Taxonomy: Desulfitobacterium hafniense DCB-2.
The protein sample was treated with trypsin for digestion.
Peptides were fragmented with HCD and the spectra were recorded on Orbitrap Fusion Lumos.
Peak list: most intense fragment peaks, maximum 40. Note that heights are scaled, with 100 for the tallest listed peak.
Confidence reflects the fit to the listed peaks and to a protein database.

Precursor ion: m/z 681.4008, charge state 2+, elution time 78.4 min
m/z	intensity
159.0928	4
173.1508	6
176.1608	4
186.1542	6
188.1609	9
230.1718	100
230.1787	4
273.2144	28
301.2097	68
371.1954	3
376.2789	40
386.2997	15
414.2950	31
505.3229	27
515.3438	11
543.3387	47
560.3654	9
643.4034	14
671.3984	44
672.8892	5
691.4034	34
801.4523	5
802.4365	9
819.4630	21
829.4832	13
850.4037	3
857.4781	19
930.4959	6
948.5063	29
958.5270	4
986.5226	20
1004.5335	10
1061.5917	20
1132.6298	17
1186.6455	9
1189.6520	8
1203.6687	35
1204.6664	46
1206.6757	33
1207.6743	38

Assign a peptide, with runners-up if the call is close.
[TMT6plex]-AIEQWEK[TMT6plex] [99%]

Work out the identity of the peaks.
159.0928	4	Imm-W
173.1508	6	?
176.1608	4	?
186.1542	6	?
188.1609	9	?
230.1718	100	tag ion
230.1787	4	?
273.2144	28	a1
301.2097	68	b1
371.1954	3	internal IEQ
376.2789	40	y1
386.2997	15	a2
414.2950	31	b2
505.3229	27	y2
515.3438	11	a3
543.3387	47	b3
560.3654	9	?
643.4034	14	a4
671.3984	44	b4
672.8892	5	precursor-NH3++
691.4034	34	y3
801.4523	5	y4-H2O
802.4365	9	y4-NH3
819.4630	21	y4
829.4832	13	a5
850.4037	3	?
857.4781	19	b5
930.4959	6	y5-H2O
948.5063	29	y5
958.5270	4	a6
986.5226	20	b6
1004.5335	10	?
1061.5917	20	y6
1132.6298	17	?
1186.6455	9	?
1189.6520	8	?
1203.6687	35	?
1204.6664	46	?
1206.6757	33	?
1207.6743	38	?

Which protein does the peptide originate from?
Tetratricopeptide TPR_2 repeat protein (Dhaf_4917, B8G0H5), residues 162 to 168.

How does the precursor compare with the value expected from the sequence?
Against the calculated m/z of 681.3951, the error is +8.4 ppm.

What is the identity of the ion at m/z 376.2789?
The m/z 376.2789 peak is y1, meaning the last residue (K), charge 1+.